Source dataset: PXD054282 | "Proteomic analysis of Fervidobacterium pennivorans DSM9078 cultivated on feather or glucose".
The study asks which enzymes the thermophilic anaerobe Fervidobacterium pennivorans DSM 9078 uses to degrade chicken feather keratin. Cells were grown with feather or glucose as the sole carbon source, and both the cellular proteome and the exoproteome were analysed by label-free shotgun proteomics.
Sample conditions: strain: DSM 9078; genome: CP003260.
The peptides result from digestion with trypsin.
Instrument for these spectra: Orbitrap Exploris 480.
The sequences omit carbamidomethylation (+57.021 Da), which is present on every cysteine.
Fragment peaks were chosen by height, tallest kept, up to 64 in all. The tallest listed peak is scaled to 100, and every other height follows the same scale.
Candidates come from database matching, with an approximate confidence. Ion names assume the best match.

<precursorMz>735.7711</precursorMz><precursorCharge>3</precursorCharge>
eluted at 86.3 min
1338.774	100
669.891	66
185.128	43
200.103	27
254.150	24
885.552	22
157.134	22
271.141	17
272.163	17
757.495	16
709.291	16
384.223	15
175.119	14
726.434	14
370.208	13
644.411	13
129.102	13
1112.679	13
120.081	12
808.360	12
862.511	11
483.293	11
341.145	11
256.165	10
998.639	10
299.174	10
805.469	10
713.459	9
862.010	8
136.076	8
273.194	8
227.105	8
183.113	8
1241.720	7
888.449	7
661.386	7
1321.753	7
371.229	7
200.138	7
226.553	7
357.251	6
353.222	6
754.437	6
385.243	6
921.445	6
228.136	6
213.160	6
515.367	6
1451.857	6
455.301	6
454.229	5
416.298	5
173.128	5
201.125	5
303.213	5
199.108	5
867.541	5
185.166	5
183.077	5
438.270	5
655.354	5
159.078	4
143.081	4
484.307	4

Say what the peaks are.
175.12  y1
303.21  y2
416.30  y3
515.37  y4
644.41  y5
757.50  y6
885.55  y7
998.64  y8
1112.68  y9
1241.72  y10
1338.77  y11
669.89  y11^2
1451.86  y12
726.43  y12^2
805.47  y14^2
862.01  y15^2
185.13  b2
256.17  b3
384.22  b4
483.29  b5
200.14  y3-NH3^2
1321.75  y11-NH3
157.13  a2
455.30  a5
143.08  internal-AA
159.08  internal-SA
173.13  internal-LS-CO
183.11  internal-LS-H2O
185.17  internal-VL-CO
199.11  internal-PE-CO
200.10  internal-AQ
201.13  internal-LS
213.16  internal-VL
227.11  internal-PE
228.14  internal-QV
254.15  internal-LSA-H2O
271.14  internal-AAQ
272.16  internal-LSA
299.17  internal-AQV
341.15  internal-PEN
370.21  internal-AAQV
371.23  internal-VLSA
385.24  internal-LSAL
454.23  internal-LPEN
862.51  y15^2 iso1

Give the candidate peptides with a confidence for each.
IAAQVLSALPENLQIEVIKR
P(correct): 0.99
Probably co-isolated: GGRDVAVVDSLTLLVGSETCR/3 at m/z 735.39, with b7 655.35, y6 709.29, y7 808.36, y8 921.45